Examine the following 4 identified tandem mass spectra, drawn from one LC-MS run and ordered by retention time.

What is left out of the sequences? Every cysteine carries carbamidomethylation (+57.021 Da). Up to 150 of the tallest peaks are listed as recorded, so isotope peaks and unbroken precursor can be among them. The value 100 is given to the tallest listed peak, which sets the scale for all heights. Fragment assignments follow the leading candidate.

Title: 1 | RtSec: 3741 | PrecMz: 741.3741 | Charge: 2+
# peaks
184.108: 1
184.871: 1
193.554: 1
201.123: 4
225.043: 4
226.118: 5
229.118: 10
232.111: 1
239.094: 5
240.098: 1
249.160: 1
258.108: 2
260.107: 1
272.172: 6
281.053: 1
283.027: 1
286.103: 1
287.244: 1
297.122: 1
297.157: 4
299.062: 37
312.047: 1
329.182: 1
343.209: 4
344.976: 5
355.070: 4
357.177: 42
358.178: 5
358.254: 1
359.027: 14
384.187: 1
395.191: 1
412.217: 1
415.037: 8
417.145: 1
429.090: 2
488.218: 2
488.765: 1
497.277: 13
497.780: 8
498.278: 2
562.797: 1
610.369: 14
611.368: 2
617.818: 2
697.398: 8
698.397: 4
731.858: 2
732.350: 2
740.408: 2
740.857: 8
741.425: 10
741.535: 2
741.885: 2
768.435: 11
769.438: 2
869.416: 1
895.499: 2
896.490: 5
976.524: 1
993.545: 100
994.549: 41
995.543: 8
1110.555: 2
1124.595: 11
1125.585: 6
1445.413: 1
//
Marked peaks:
y10	993.545
b3	357.177
y10 isotope	994.549
y6	610.369
y10++	497.277
y11	1124.595
y8	768.435
b2	229.118
y10++ isotope	497.780
y7	697.398
y2	272.172
b3 isotope	358.178
int. PQ	226.118
y9	896.490
y3	343.209
int. PQA	297.157
y7 isotope	698.397
a2	201.123
b4	488.218
y8 isotope	769.438
y6 isotope	611.368
int. EQ	258.108
y12-H2O++	617.818
y10++ 2nd isotope	498.278
y11++	562.797
int. EQ-H2O	240.098
y10-NH3	976.524
y10-NH3++	488.765
int. QM	260.107
int. QM-CO	232.111
int. PQAS	384.187
a3	329.182
Match: VEQMPQASPGLAPR selected as M+1
Probability correct: 0.90
Runners-up: none

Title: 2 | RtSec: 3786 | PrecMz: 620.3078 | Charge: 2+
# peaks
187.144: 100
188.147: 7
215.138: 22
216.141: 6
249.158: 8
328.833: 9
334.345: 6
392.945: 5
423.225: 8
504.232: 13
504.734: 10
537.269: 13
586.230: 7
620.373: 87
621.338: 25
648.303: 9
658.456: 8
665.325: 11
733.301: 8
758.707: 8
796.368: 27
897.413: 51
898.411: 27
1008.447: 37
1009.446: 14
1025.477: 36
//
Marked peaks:
a2	187.144
y7	897.413
y8-NH3	1008.447
y8	1025.477
y6	796.368
y7 isotope	898.411
b2	215.138
y8-NH3 isotope	1009.446
y8-H2O++	504.232
y4	537.269
y5	665.325
y8-H2O++ isotope	504.734
y5-NH3	648.303
y3	423.225
a2 isotope	188.147
b2 isotope	216.141
Match: TLQTMQNFQ(deam)K
Probability correct: 0.90
Runners-up: TLQTMQN(deam)FQK (confidence 0.10)

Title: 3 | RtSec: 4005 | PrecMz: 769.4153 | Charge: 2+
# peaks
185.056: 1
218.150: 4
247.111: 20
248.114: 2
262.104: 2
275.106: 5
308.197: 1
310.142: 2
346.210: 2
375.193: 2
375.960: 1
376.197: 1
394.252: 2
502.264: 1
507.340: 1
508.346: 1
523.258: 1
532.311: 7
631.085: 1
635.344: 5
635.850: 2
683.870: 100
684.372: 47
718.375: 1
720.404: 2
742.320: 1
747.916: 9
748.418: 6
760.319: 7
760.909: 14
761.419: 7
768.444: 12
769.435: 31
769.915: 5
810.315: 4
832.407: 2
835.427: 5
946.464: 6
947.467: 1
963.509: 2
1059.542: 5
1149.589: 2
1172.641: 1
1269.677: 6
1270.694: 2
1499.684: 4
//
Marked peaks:
y13++	683.870
y13++ isotope	684.372
precursor-NH3++	760.909
y5	532.311
y12	1269.677
y9	946.464
y12++	635.344
y10	1059.542
y2	218.150
y3	346.210
y12++ isotope	635.850
y8	832.407
int. PPL	308.197
y11	1172.641
y7	718.375
y9 isotope	947.467
Match: (carb)-KPPLLNNADSVQAK
Probability correct: 0.99
Runners-up: none

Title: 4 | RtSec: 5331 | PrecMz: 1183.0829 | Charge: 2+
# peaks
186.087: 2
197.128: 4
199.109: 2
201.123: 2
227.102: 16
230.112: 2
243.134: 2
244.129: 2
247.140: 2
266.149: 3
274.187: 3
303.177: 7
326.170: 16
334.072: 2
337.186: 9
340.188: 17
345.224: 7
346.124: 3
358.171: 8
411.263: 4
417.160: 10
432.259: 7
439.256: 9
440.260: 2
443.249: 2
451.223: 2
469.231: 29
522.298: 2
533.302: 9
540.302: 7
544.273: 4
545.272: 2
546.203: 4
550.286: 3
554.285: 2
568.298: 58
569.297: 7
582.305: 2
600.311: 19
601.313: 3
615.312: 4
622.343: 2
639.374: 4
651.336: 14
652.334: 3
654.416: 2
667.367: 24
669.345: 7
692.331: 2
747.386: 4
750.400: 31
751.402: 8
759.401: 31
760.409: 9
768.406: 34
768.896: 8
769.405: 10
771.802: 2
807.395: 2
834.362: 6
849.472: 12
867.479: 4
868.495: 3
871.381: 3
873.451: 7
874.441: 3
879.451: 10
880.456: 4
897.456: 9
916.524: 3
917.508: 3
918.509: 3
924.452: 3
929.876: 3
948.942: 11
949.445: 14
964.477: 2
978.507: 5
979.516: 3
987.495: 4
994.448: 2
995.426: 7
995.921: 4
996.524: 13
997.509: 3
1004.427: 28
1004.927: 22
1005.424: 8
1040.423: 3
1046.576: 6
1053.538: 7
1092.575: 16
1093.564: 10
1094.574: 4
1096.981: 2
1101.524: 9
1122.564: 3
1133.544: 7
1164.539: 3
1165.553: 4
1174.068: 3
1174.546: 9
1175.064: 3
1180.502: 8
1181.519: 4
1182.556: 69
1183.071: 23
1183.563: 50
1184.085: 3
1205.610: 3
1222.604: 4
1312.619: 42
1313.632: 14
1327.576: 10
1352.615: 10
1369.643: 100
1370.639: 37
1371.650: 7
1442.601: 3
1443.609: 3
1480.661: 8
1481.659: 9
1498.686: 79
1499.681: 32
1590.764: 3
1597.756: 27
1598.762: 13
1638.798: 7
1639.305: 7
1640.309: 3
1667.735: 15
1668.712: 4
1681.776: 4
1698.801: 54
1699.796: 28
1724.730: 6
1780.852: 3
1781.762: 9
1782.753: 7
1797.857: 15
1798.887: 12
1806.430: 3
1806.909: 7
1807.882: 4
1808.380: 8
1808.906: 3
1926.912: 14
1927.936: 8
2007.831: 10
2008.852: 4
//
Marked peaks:
y13	1369.643
y14	1498.686
b5	568.298
y16	1698.801
y12	1312.619
y13 isotope	1370.639
b7	768.406
y14 isotope	1499.681
b7-H2O	750.400
y7	759.401
int. PEIE	469.231
y16 isotope	1699.796
y15	1597.756
b6	667.367
int. PEI	340.188
b3	326.170
int. PE	227.102
y17	1797.857
y18	1926.912
y12 isotope	1313.632
b9	996.524
y15 isotope	1598.762
b8-H2O	849.472
y13-NH3	1352.615
b7 isotope	769.405
y5	533.302
b4	439.256
y7 isotope	760.409
y14-NH3	1481.659
y10	1101.524
y14-H2O	1480.661
b7-H2O isotope	751.402
int. PEIEVT	669.345
a5	540.302
b5 isotope	569.297
y8	873.451
y21++	1133.544
y13 2nd isotope	1371.650
b10	1053.538
y3	345.224
y4	432.259
b9-H2O	978.507
a6	639.374
y16-NH3	1681.776
y9	987.495
b2	197.128
b8	867.479
a4	411.263
y17-NH3	1780.852
b9-H2O isotope	979.516
y2	274.187
precursor-H2O++	1174.068
b5-H2O	550.286
int. PE-CO	199.109
int. EI	243.134
b4 isotope	440.260
int. VT	201.123
int. IEVT	443.249
Match: VPEIEVTVEGPNNNNPQ(deam)TSAVR
Probability correct: 0.98
Runners-up: none

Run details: The sample under study is from Homo sapiens. Digestion: trypsin. Fragmented using HCD.